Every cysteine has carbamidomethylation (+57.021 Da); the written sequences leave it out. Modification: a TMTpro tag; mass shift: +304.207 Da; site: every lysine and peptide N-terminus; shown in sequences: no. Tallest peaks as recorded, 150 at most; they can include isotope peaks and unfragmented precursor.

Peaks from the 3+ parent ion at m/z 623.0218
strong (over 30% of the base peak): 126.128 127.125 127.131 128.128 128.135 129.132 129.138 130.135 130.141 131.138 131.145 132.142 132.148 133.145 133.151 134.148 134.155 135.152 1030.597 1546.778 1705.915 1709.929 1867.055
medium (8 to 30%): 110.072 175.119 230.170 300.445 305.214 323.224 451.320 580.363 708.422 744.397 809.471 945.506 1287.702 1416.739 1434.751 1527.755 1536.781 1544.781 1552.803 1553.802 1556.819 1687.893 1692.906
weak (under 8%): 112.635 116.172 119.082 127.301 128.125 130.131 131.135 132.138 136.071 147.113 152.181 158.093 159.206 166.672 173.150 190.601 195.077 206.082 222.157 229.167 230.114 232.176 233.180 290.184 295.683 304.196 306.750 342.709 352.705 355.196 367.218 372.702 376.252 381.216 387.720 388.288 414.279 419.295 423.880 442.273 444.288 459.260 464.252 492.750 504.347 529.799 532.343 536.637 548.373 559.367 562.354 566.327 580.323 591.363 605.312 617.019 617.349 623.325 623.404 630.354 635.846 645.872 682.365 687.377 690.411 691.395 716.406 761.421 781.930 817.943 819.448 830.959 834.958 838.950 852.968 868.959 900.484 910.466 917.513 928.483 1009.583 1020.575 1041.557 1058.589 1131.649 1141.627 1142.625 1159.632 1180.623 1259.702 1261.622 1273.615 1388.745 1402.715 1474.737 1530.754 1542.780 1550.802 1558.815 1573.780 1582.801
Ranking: {"RENGPSITQEK": "secure, 99%"}
PTMs: only the fixed ones
Calculated monoisotopic mass: 1866.0456 Da
Mass error: -1.1 ppm
Explained intensity: 77%
Taxon: Homo sapiens
Neutral mass: 1866.044 Da
Residues the ladder does not order: R1-E2
Peak assignments:
451.320,y1
580.363,y2
708.422,y3
809.471,y4
1009.583,y6
295.683,b2(2+)
352.705,b3(2+)
761.421,b4
381.216,b4(2+)
945.506,b6
1058.589,b7
529.799,b7(2+)
1159.632,b8
580.323,b8(2+)
1287.702,b9
1416.739,b10
562.354,y2-18
690.411,y3-18
691.395,y3-17
1259.702,y9-18
630.354,y9-18(2+)
1388.745,y10-18
687.377,b3-17
744.397,b4-17
372.702,b4-17(2+)
928.483,b6-17
464.252,b6-18(2+)
1041.557,b7-17
1141.627,b8-18
635.846,b9-17(2+)
917.513,a6
1030.597,a7
1131.649,a8
617.019,prec-18(3+)
617.349,prec-17(3+)
1867.055,prec
355.196,GPSI internal
305.214,tag ion
126.128,tag reporter
127.125,tag reporter
127.131,tag reporter
128.125,tag reporter
128.128,tag reporter
128.135,tag reporter
129.132,tag reporter
129.138,tag reporter
130.131,tag reporter
130.135,tag reporter
130.141,tag reporter
131.135,tag reporter
131.138,tag reporter
131.145,tag reporter
132.138,tag reporter
132.142,tag reporter
132.148,tag reporter
133.145,tag reporter
133.151,tag reporter
134.148,tag reporter
134.155,tag reporter
135.152,tag reporter
1142.625,b8-18+i

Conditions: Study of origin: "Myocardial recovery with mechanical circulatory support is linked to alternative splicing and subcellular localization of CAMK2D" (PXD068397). The sample was taken from Homo sapiens. Heart tissue reduced/alkylated (TCEP, chloroacetamide), SP3 Lys-C/trypsin digestion, TiO2 then Fe-NTA phosphopeptide enrichment, TMTpro labelling, high-pH reversed-phase fractionation into 12 fractions, nanoLC C18 on Q Exactive HF-X, DDA top15 HCD. Proteolysis: trypsin. The experiment used Q Exactive HF-X as its mass spectrometer. Processing: isotope clusters collapsed and converted to charge 1; other peaks left as measured.